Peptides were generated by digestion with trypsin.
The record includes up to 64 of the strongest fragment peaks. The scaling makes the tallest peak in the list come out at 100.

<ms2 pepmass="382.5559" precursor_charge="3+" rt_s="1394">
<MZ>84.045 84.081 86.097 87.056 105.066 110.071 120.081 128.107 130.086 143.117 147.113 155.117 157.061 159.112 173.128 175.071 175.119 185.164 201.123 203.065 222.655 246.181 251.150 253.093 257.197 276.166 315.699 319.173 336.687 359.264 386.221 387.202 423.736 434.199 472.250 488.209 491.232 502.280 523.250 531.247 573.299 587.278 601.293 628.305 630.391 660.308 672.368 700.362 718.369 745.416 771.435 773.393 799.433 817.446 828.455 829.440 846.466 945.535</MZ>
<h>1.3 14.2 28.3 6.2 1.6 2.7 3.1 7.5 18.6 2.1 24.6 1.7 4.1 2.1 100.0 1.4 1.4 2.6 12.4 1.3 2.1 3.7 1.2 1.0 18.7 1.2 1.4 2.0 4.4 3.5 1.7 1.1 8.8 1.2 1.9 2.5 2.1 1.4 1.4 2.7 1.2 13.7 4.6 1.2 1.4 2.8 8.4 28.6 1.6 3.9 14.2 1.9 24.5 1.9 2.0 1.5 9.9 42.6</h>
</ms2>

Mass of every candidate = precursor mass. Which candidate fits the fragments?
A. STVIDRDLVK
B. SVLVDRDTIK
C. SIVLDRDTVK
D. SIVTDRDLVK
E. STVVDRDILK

Answer: D (SIVTDRDLVK).

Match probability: 0.99
What each peak is: 84.08 = K-NH3 immonium, 86.10 = L/I immonium, 130.09 = y1-NH3, 147.11 = y1, 173.13 = a2, 201.12 = b2, 246.18 = y2, 315.70 = y5^2+, 336.69 = b6^2+, 359.26 = y3, 423.74 = y7^2+, 472.25 = int VTDR, 488.21 = int TDRD, 630.39 = y5, 672.37 = b6, 745.42 = y6, 828.46 = y7-H2O, 829.44 = y7-NH3, 846.47 = y7, 945.54 = y8